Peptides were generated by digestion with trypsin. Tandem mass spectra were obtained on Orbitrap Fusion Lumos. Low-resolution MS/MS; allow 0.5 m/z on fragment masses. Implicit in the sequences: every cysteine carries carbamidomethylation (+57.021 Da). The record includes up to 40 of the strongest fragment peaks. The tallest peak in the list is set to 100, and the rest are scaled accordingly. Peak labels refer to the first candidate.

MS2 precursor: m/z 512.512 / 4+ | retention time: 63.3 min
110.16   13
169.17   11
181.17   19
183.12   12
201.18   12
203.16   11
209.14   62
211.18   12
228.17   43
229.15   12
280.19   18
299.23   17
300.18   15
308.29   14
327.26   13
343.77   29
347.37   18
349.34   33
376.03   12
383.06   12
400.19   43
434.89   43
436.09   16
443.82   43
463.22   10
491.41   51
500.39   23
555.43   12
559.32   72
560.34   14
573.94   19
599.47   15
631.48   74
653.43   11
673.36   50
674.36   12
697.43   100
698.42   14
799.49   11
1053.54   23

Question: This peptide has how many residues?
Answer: Number of residues: 19.

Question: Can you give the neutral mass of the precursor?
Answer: 2046.019 Da [(m/z − 1.00728) × 4].

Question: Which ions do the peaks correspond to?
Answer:
y3 +SLK	347.37
y5 +PD	559.32
y5 2+	280.19
y6 +N	673.36
b2 +HA	209.14
b6 2+	308.29
b7 2+ +A	343.77
b8 +I	799.49
b8 2+	400.19
b9 2+ +S	443.82
b10 2+ +L	500.39
b11 2+ +M(+15.99)	573.94
b11 3+	383.06
b12 2+ +D	631.48
b9-H2O 2+	434.89
b10-H2O 2+	491.41
a2	181.17
Imm-H	110.16
y5 iso1	560.34
y6 iso1	674.36

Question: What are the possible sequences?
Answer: HAPATHAISLM(+15.99)DLNPDSLK
P(correct): 0.99
Next best: n/a

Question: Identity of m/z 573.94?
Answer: Peak m/z 573.94 -> b11 2+: the first 11 residues (HAPATHAISLM), charge 2+.

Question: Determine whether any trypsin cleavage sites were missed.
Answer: Zero.